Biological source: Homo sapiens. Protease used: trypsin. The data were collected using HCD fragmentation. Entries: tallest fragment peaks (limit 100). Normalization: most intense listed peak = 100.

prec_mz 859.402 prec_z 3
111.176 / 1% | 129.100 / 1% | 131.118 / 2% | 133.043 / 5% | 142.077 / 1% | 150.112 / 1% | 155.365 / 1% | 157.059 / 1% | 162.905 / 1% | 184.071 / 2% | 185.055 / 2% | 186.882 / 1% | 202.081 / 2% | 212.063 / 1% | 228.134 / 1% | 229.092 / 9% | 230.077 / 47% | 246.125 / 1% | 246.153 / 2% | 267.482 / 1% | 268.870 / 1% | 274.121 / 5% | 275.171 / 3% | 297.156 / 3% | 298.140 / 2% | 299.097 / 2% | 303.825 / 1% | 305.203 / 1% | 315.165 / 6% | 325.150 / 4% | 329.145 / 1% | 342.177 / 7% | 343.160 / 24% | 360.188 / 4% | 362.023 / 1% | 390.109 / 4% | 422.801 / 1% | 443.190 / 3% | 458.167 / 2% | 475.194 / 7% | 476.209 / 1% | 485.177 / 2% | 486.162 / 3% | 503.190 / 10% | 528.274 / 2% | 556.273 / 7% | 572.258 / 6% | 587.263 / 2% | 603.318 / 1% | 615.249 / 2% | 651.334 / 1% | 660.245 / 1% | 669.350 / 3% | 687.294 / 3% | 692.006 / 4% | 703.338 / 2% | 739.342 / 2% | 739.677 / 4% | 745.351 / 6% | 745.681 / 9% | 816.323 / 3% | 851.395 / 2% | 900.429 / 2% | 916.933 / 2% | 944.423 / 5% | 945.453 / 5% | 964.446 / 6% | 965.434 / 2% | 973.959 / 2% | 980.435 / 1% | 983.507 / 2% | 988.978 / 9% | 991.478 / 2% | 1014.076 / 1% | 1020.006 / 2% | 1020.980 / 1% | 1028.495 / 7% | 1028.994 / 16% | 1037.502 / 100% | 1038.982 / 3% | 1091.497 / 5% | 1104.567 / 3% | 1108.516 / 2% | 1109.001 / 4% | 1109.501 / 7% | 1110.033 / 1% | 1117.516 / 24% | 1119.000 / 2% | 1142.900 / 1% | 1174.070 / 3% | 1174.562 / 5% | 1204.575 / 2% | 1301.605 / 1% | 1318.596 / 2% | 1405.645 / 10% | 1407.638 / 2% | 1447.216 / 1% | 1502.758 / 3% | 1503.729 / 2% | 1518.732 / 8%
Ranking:
  NN[Deamidated]LC[Carbamidomethyl]PSGSNIISNLFKEDC[Carbamidomethyl]HQK 0.60
  N[Deamidated]NLC[Carbamidomethyl]PSGSNIISNLFKEDC[Carbamidomethyl]HQK 0.35
The peaks do not settle the modification site.
Source protein: CD81 antigen (CD81, P60033); Protein positions: 172-193; Measured neutral mass: 2575.184 Da
Marked peaks (first sequence):
y1-18: 129.100
immonium C(cam): 133.043
a2: 202.081
b2-18: 212.063
NI internal: 228.134
b2: 230.077
LC[Carbamidomethyl]-28 internal: 246.125
LC[Carbamidomethyl] internal: 274.121
y2: 275.171
a3: 315.165
b3-18: 325.150
PSGS internal: 329.145
b3: 343.160
PSGSN internal: 443.190
a4: 475.194
b4-18: 485.177
b4-17: 486.162
b4: 503.190
PSGSNI internal: 556.273
y4: 572.258
y5: 687.294
y19(3+): 745.351
y19(3+) 13C: 745.681
y6: 816.323
y7: 944.423
b17(2+): 945.453
y17(2+): 988.978
y18-18(2+): 1028.495
y18-17(2+): 1028.994
y18(2+): 1037.502
y8: 1091.497
y19-18(2+): 1108.516
y19-17(2+): 1109.001
y19-17(2+) 13C: 1109.501
y19(2+): 1117.516
y20(2+): 1174.070
y9: 1204.575
y10-17: 1301.605
y11: 1405.645
y12: 1518.732